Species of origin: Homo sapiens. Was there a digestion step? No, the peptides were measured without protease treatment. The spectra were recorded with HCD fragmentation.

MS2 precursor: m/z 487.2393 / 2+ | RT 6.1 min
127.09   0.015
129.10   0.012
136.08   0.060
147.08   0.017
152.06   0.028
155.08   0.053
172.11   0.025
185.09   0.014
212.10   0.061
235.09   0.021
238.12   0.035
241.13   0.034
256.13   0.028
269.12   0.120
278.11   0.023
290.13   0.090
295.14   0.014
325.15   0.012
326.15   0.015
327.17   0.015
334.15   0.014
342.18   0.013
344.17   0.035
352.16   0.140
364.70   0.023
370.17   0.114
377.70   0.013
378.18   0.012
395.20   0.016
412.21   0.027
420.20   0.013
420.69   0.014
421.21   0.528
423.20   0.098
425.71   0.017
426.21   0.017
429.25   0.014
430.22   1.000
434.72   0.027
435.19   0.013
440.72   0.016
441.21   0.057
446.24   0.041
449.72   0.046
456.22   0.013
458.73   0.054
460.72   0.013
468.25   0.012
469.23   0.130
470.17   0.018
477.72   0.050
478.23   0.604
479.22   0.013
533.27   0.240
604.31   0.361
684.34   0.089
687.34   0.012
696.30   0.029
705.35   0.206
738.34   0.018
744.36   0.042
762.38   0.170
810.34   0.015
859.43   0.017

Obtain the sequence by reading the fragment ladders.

Precursor (2+) at m/z 487.2393: neutral mass 972.464 Da.

In the y series, reading runs from the C-terminus and begins at water plus a proton (19.018):
y 290.13: +271.11 = a gap, perhaps D + R
y 446.24: +156.11 = R
y 533.27: +87.03 = S
y 604.31: +71.04 = A
y 705.35: +101.04 = T
y 762.38: +57.03 = G
y 859.43: +97.05 = P
Last y ion to whole peptide (MH+): 114.04 = a gap consistent with N, or G + G

The b ladder begins at 1.007 (a proton) and is read from the N-terminus:
b 212.10: +211.09 = a gap, perhaps N + P
b 269.12: +57.02 = G
b 370.17: +101.05 = T
b 441.21: +71.04 = A
b 684.34: +243.13 = a gap, perhaps D + K, or R + S
Spacing between the final b ion and MH+ minus water: 271.12 = a gap, perhaps D + R

Combined: <gap 114.04>PGTASR<gap 271.11>. These steps give only the mass of each gap.

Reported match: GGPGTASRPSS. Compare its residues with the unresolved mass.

GG accounts for the 114.04 gap (calc. 114.043).
PSS accounts for the 271.11 gap (calc. 271.117).
Total: 972.462 Da calculated, 972.464 Da from the precursor.

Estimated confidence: 0.99
Peaks accounted for:
ion	m/z
y(3)	290.13
y(4)	446.24
y(5)	533.27
y(6)	604.31
y(7)	705.35
y(8)	762.38
y(9)	859.43
y(9)²⁺	430.22
y(10)²⁺	458.73
b(3)	212.10
b(4)	269.12
b(5)	370.17
b(6)	441.21
b(8)	684.34
b(10)²⁺	434.72
y(7)-H2O	687.34
y(7)-H2O²⁺	344.17
y(8)-H2O	744.36
y(9)-H2O²⁺	421.21
y(10)-H2O²⁺	449.72
b(5)-H2O	352.16
b(6)-H2O	423.20
b(10)-H2O²⁺	425.71
b(10)-NH3²⁺	426.21
a(4)	241.13
a(5)	342.18
p-H2O²⁺	478.23
internal-GP-CO	127.09
internal-GP	155.08
internal-PS	185.09
internal-PGT-H2O	238.12
internal-PGT	256.13
internal-PGTA	327.17